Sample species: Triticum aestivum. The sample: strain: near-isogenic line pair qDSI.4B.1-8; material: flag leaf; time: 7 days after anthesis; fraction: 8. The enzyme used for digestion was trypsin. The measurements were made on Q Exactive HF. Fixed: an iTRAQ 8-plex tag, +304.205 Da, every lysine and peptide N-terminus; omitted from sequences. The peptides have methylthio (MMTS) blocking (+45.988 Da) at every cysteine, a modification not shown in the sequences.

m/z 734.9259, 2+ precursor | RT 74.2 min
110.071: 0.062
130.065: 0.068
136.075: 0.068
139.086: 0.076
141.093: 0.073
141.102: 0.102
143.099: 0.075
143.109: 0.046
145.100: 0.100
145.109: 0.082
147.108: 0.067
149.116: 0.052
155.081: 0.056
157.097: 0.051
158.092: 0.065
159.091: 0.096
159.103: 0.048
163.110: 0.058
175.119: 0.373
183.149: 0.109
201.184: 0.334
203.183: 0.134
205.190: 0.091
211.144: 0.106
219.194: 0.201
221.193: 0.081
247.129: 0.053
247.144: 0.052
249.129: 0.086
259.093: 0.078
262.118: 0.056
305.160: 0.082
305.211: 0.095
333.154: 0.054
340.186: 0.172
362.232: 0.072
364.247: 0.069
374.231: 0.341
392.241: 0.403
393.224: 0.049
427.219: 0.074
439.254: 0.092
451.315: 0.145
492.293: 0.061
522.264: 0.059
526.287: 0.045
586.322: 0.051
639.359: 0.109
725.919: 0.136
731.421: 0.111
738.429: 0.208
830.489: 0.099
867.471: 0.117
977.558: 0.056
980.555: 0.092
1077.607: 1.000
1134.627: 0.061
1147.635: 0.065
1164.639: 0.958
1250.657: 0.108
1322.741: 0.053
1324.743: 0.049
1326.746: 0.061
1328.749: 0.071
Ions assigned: y1+ +R (175.119), y3+ +AF (393.224), y4+ +V (492.293), y5+ +F (639.359), y6+ +V (738.429), y7+ +E (867.471), y8+ +L (980.555), y9+ +P (1077.607), b1+ +S (392.241), b4+ +PLE (731.421), b5+ +V (830.489), b6+ +F (977.558), y1-NH3+ (158.092), y2-NH3+ (305.160), a1+ (364.247), parent-H2O++ (725.919), PLE internal (340.186), PLEV internal (439.254), PLEVF internal (586.322), cleaved tag (305.211)
Best match: SPLEVFVAFR (0.99)
Modifications: only the fixed ones; Intensity explained: 42%